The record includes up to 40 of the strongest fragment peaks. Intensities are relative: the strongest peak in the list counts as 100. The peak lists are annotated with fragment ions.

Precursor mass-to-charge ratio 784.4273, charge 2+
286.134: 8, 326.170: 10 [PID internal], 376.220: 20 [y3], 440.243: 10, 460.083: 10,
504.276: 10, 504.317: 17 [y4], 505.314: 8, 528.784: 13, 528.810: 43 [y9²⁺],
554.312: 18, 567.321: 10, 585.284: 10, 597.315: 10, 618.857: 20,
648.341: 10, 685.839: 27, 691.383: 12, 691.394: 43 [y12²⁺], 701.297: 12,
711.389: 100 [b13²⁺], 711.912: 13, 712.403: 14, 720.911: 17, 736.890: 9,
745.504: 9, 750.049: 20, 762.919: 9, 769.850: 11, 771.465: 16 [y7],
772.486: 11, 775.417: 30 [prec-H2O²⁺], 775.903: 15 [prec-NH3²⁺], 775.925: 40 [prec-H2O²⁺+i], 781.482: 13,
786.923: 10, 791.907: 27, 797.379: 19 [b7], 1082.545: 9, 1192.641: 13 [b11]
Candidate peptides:
1. GEPIDERGPIKTKQ (good)
Theoretical neutral mass: 1566.8366 Da
Precursor error: +2.2 ppm
Bond coverage: 6 of 13
Protein match: ATP synthase F(1) complex catalytic subunit beta, mitochondrial (Atp5f1b, P56480)
Organism: Mus musculus

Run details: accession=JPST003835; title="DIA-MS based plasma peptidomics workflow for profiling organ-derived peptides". The sample was sourced from Mus musculus. Sample conditions: material: cerebellum; extract: endogenous peptide extract. Keep in mind that nobody digested this sample with a protease before measuring it. The peptides were measured on timsTOF HT.